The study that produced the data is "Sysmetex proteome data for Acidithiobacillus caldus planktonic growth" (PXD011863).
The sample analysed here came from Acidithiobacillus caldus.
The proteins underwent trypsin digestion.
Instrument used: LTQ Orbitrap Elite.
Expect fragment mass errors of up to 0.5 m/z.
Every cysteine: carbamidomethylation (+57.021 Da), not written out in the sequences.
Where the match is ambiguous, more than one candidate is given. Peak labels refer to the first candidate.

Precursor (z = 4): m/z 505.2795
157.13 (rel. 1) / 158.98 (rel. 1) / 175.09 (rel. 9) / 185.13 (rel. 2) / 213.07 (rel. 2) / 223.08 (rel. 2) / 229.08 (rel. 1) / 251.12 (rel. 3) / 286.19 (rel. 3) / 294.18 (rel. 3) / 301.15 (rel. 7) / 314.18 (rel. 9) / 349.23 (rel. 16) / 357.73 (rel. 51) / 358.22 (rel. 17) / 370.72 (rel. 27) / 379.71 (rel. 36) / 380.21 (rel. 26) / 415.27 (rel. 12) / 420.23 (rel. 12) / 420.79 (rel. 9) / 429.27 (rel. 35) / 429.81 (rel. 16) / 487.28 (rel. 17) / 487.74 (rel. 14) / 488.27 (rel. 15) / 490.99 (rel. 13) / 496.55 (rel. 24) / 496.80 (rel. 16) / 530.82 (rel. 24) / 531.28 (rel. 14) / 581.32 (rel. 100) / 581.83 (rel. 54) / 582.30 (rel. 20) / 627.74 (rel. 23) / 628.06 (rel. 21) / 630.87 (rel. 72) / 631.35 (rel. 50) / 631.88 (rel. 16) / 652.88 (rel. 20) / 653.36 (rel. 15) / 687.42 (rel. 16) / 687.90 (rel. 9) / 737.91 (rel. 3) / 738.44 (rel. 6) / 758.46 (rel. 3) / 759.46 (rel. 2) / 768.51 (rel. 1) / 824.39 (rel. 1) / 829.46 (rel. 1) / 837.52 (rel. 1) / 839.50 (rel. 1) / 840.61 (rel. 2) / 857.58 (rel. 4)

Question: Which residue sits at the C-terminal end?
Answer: Arginine (R)

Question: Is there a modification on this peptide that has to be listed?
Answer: No modification to report.

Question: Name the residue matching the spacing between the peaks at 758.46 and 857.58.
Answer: The step is 99.12; valine (V) has residue mass 99.07 and matches it.

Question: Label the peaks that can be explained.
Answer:
175.09 y1
251.12 b2
314.18 y2-NH3 or b5-H2O^2+
357.73 y6^2+
379.71 b6^2+
429.27 b7^2+
487.28 y9^2+
530.82 y10^2+
581.32 y11^2+
630.87 y12^2+
652.88 b12^2+
687.42 y13^2+
737.91 y14^2+
758.46 b6
857.58 b7

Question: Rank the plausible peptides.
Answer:
1) HLRHTLVTSGSDQAALRR (99%)

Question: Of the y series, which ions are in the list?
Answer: y1, y6, y9, y10, y11, y12, y13 and y14.

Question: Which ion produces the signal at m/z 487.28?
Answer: The signal at m/z 487.28 is annotated y9^2+: the last 9 residues (GSDQAALRR), charge 2+.

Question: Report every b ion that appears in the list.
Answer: b2, b6, b7 and b12.